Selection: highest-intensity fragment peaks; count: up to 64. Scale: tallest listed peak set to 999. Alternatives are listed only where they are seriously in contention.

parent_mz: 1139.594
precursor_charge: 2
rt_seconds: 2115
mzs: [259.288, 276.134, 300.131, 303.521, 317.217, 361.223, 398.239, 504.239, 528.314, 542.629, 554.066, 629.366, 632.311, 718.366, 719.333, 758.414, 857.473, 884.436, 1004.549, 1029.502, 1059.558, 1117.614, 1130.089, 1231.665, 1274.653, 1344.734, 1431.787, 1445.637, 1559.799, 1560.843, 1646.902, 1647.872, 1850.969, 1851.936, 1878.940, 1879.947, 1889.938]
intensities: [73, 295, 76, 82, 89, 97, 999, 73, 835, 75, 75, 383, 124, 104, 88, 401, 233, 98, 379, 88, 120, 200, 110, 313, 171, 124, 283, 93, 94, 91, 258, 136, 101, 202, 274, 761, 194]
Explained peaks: 528.314 = y_5, 758.414 = y_7, 629.366 = y_6, 1004.549 = y_9, 1231.665 = y_11, 276.134 = b_3, 1431.787 = y_13, 1646.902 = y_15, 857.473 = y_8, 1117.614 = y_10, 1889.938 = y_17, 1274.653 = b_12, 1344.734 = y_12, 632.311 = b_6, 317.217 = y_3, 719.333 = b_7, 1029.502 = b_10-H2O, 504.239 = b_5
Best candidate: GAFIDQSQSLNLFVETPNIGK (confident, 99%)
Chemical formula: C102H160N26O33 | Calculated mass: 2277.1641 Da | Backbone bonds with an ion: 15 of 20 | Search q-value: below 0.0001 | From protein: Ribonucleoside-diphosphate reductase (MXAN_5057, Q1D2B1) | Residues: 694-714 | Taxon: Myxococcus xanthus | Observed mass: 2277.173 Da | Order not fixed by the main ion series: G1-F3, P17-N18, I19-K21

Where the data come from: The sample analysed here came from Myxococcus xanthus DK 1622. Conditions of this sample: strain: DK1622 background; material: cells. The digest was prepared with trypsin. Spectra were recorded on Orbitrap Exploris 480 using HCD fragmentation.